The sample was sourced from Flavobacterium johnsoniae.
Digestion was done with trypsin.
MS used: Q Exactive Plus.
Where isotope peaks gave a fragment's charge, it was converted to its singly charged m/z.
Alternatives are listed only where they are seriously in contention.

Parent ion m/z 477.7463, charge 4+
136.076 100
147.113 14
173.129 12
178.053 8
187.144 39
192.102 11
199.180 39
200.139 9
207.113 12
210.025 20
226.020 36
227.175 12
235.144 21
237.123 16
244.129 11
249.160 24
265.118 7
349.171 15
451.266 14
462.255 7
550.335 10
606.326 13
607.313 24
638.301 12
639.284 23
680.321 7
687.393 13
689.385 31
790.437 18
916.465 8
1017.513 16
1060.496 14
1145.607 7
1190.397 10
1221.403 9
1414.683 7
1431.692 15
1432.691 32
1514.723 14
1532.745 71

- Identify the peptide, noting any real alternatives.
  IYVTGNDKTNDHVIYR
Assignment confidence: 99%

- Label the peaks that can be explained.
  136.076 imm. Y, 249.160 a2, 451.266 y3, 550.335 y4, 687.393 y5, 916.465 y7, 1017.513 y8, 1145.607 y9, 1414.683 y12-17, 1431.692 y12, 1514.723 y13-18, 1532.745 y13

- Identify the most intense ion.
  That peak, m/z 136.076, is imm. Y: the immonium ion of tyrosine.